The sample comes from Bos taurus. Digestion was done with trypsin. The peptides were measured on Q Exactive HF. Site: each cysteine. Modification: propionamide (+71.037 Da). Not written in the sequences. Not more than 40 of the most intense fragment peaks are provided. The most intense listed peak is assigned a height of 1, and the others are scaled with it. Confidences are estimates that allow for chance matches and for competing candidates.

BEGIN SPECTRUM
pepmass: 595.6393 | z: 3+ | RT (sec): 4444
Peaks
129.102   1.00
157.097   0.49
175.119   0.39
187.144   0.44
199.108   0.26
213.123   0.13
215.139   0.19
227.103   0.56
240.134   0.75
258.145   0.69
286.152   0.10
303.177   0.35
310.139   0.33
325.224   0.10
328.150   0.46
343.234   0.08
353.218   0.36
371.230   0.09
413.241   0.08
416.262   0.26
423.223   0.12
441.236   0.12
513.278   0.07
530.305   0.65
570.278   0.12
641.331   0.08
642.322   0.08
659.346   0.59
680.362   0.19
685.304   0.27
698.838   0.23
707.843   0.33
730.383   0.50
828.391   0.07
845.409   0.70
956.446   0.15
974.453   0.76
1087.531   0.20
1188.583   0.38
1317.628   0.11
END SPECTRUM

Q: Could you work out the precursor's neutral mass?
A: In daltons, 1783.896, from (m/z − 1.00728) × 3.

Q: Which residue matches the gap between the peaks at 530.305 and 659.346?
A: The spacing of 129.041 matches glutamate (E), whose residue mass is 129.043.

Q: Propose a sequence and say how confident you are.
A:
1. GVTLPETIEDAENLQR 0.99

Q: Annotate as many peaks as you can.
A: y1 (175.119), y2 (303.177), y3 (416.262), y4 (530.305), y5 (659.346), y6 (730.383), y7 (845.409), y8 (974.453), y9 (1087.531), y10 (1188.583), y11 (1317.628), y12^2 (707.843), b2 (157.097), b3 (258.145), b4 (371.230), y2-17 (286.152), y4-17 (513.278), y5-18 (641.331), y5-17 (642.322), y7-17 (828.391), y8-18 (956.446), y12-18^2 (698.838), b3-18 (240.134), b4-18 (353.218), b7-18 (680.362), a2 (129.102), a4 (343.234), int. TL-28 (187.144), int. PE-28 (199.108), int. TL (215.139), int. PE (227.103), int. PET-18 (310.139), int. PET (328.150), int. TLPE (441.236), int. PETIE (570.278), int. PETIED (685.304)

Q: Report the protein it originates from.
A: Solute carrier family 22 member 1 (SLC22A1, A7MBE0), residues 513 to 528.